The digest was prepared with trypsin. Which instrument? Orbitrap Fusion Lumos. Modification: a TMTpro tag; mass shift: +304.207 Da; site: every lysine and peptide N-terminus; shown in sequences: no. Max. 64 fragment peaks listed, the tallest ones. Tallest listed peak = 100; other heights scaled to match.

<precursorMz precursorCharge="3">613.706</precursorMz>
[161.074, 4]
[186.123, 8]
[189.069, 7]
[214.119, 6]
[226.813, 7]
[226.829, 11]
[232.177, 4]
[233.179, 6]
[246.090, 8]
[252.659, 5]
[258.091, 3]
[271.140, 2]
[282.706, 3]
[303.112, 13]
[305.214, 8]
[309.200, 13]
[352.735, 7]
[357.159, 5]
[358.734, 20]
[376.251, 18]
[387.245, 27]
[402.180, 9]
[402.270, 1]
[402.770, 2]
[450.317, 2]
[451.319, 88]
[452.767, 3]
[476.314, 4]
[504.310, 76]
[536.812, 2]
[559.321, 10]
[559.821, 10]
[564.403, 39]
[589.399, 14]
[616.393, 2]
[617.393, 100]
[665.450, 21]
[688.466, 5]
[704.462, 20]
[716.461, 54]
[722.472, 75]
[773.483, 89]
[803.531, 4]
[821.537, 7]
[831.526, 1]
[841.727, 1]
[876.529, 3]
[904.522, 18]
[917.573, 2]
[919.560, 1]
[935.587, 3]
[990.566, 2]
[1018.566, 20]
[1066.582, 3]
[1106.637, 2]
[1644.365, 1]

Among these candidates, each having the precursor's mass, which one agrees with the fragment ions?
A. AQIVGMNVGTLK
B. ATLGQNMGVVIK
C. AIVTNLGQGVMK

A. Tally of matched b and y ions: 14 for A, 4 for B and 2 for C.

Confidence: 0.99
Assigned peaks: internal-GM-28 161.074; internal-NV-28 186.123; internal-GM 189.069; internal-NV 214.119; internal-MN 246.090; internal-NVG 271.140; y2^2 282.706; internal-GMN 303.112; tag ion 305.214; y4-18^2 352.735; b1 376.251; internal-VGMN 402.180; y5-18^2 402.270; y1 451.319; a2 476.314; b2 504.310; y2 564.403; a3 589.399; b3 617.393; y3 665.450; a4 688.466; y4-18 704.462; b4 716.461; y4 722.472; b5 773.483; y5-18 803.531; y5 821.537; a6 876.529; b6 904.522; y6-18 917.573; y6 935.587; a7 990.566; b7 1018.566